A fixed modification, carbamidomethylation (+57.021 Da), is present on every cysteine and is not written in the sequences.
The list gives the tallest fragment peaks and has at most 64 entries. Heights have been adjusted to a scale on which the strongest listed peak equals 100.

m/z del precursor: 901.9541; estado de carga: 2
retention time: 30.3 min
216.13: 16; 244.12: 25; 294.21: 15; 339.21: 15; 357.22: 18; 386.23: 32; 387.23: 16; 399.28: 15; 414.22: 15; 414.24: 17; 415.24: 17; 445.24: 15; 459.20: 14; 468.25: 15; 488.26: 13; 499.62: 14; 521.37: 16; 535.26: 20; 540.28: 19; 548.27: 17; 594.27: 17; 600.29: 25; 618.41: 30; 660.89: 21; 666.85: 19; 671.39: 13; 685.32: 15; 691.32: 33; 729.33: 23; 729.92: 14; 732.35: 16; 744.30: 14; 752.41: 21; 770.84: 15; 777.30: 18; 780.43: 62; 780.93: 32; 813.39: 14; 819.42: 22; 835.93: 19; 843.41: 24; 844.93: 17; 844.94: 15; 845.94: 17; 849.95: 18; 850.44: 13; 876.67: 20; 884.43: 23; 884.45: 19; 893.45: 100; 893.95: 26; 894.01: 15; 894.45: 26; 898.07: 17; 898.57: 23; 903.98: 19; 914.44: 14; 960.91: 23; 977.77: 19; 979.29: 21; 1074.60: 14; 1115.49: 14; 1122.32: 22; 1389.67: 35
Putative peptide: NEGLWEIDNNPKVKF, probability 99%
Modifications: none; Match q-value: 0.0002; Measured neutral mass: 1801.894 Da; Order taken from the database: G3-L4, I7-N9, K12-V13, K14-F15
What each peak is:
a2: 216.13
b2: 244.12
y2: 294.21
a4: 386.23
b4: 414.24
y4: 521.37
b5: 600.29
y5: 618.41
b6: 729.33
y6: 732.35
y13^2+: 780.43
y14^2+: 844.93
precursor-H2O^2+: 893.45
y9: 1074.60
y11: 1389.67

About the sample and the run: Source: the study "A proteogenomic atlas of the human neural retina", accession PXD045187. Taxonomy: Homo sapiens. Retina homogenised, reduced/alkylated, in-solution digestion with trypsin, chymotrypsin or LysC+AspN; Evosep One C18 (30 samples/day), timsTOF Pro 2, positive mode dda-PASEF. Cleavage enzyme: chymotrypsin. The peptides were measured on timsTOF Pro 2. Low-resolution MS/MS; allow 0.5 m/z on fragment masses.